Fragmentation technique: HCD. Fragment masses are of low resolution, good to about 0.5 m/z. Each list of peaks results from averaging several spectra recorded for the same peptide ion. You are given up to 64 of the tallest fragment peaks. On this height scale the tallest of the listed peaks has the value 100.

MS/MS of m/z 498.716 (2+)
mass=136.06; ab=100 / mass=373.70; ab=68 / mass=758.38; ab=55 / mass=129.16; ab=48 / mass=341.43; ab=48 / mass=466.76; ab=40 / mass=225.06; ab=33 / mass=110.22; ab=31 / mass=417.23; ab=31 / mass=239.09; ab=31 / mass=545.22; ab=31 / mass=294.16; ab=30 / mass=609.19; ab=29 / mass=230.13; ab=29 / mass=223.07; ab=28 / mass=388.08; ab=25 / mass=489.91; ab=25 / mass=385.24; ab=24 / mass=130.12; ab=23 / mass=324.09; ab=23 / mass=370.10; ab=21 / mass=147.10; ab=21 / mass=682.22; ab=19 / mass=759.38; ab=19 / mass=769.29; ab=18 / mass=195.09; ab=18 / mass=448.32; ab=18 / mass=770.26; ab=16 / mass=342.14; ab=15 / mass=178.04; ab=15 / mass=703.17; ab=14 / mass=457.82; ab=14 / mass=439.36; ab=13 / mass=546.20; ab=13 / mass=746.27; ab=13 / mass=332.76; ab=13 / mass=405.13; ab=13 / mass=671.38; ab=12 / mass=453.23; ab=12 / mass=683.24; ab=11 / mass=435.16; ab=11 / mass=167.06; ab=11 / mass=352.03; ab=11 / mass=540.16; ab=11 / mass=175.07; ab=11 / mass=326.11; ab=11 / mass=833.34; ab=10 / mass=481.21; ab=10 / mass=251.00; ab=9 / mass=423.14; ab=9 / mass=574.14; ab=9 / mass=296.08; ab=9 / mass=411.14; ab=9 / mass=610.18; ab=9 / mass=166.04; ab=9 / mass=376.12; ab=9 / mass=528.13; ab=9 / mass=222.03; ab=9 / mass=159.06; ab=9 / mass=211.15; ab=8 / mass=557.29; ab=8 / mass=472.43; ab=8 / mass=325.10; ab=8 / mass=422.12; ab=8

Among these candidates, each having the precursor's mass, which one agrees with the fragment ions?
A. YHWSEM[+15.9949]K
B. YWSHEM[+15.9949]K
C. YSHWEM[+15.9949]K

C
A count of matched b and y ions gives 8 for A, 9 for B and 13 for C.

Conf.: high, 99%
Assigned peaks: y5^2 at 373.70, y1-H2O at 129.16, immonium H at 110.22, y6^2 at 417.23, y2 at 294.16, y4 at 609.19, a2 at 223.07, b3 at 388.08, precursor-H2O^2 at 489.91, b3-H2O at 370.10, y1 at 147.10, b5 at 703.17, y5 at 746.27, y3-H2O at 405.13, y6 at 833.34, b2 at 251.00, y3 at 423.14, b4 at 574.14, y4 M+1 at 610.18, immonium W at 159.06